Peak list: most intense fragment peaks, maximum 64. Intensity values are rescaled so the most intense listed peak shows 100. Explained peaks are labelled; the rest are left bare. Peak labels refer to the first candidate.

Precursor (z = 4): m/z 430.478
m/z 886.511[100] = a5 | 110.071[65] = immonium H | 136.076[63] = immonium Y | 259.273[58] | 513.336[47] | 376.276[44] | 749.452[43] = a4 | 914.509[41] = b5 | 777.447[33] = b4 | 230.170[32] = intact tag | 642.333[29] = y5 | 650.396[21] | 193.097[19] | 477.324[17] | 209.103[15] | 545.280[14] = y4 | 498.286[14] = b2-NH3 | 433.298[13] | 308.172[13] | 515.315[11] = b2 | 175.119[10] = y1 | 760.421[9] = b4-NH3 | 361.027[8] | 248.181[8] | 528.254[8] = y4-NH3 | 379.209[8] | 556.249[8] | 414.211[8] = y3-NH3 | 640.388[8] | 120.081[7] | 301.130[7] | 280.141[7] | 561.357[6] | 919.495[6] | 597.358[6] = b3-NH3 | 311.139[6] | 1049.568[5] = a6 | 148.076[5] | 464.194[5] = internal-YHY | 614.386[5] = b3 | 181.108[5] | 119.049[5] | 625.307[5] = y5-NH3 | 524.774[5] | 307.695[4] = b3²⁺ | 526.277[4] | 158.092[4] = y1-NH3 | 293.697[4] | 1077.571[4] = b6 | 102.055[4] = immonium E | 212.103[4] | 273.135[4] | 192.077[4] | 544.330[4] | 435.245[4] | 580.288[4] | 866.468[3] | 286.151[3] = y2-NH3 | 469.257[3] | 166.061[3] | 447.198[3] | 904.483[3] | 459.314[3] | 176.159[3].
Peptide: [TMT6plex]-REVYHYPNQQR (very strong, 99%)
Protein's organism: Bacillus subtilis | Order not shown by the fragments: R1-E2, N8-Q10

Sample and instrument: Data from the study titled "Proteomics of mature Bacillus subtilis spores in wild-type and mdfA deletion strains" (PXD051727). The sample was prepared from Bacillus subtilis PY79. Conditions of this sample: strain: PY79; material: mature spores; extract: high pH reversed-phase peptide fraction; fraction: 2. The proteins underwent trypsin digestion. Tandem mass spectra were obtained on Orbitrap Fusion.